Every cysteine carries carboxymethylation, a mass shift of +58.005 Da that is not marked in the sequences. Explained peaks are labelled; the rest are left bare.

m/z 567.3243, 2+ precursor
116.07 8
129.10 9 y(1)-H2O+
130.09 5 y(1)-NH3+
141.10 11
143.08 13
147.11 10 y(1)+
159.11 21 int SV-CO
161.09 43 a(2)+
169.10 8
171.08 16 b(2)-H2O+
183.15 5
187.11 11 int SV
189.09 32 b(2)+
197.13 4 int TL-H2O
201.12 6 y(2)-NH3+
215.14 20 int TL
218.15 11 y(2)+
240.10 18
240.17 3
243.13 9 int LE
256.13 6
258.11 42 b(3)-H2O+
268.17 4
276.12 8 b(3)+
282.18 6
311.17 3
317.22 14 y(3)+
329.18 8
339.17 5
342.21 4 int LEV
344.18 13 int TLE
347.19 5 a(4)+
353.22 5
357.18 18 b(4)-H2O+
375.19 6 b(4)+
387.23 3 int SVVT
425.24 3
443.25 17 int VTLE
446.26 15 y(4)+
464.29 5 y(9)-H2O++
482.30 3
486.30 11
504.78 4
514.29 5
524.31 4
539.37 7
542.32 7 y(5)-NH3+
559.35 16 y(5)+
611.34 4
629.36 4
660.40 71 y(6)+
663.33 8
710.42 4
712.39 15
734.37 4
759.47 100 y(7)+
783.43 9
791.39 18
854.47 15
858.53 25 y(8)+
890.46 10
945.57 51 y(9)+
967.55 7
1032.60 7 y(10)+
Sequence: TSSVVTLEVAK (confidence 0.99)
Modified residues: none
Elemental formula: C49H88N12O18
Monoisotopic mass: 1132.6340 Da
Backbone bonds with an ion: 10 of 10
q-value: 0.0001
Organism: Homo sapiens
Residues the ladder does not order: none
Probable second peptide in the scan: APIAAPEPELK, 2+, precursor 568.32. Ions: b(2)+ 169.10, b(3)+ 282.18, b(4)+ 353.22, y(4)+ 486.30, y(6)+ 712.39, y(7)+ 783.43, y(8)+ 854.47, y(9)+ 967.55

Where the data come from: The biological material was derived from Homo sapiens. Sample conditions: material: immortalized podocytes, streptavidin pulldown; treatment: BioID bait Rac1; genotype: wild type. Protein digestion was performed with trypsin. For these measurements the instrument was Orbitrap Fusion.